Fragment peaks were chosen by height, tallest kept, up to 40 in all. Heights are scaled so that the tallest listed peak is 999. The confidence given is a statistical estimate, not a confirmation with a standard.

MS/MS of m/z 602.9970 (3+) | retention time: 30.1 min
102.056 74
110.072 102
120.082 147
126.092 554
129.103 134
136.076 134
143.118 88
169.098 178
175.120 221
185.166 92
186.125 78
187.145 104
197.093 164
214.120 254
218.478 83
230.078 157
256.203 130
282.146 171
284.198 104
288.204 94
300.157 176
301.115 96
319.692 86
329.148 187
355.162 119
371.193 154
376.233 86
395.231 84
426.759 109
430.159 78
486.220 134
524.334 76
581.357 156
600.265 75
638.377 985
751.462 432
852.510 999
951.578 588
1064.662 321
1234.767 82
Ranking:
1) VNDAEK[Malonyl]LVTIGGHVLR	99%
Calculated monoisotopic mass: 1805.9636 Da | Bond coverage: 11 of 15 | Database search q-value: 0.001 | Neutral mass: 1805.969 Da | Residues whose order the peaks leave open: V1-N2, A4-K6, H13-V14
Ions assigned: imm E (102.056) | imm H (110.072) | y1 (175.120) | a2 (186.125) | b2-NH3 (197.093) | b2 (214.120) | internal ND (230.078) | y2 (288.204) | internal NDA (301.115) | y6^2 (319.692) | b3 (329.148) | y7^2 (376.233) | y8^2 (426.759) | internal NDAE (430.159) | y4 (524.334) | y5 (581.357) | y6 (638.377) | y7 (751.462) | y8 (852.510) | y9 (951.578) | y10 (1064.662)

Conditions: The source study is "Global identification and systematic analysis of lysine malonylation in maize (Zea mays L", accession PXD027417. The sample was prepared from Zea mays. Sample details: strain: Qingnong-11; material: young leaves; time: four-leaf stage; setting: greenhouse, 25 °C; extract: anti-malonyllysine antibody enrichment of tryptic peptides. Protease for the digest: trypsin. These are HCD spectra acquired on Q Exactive Plus.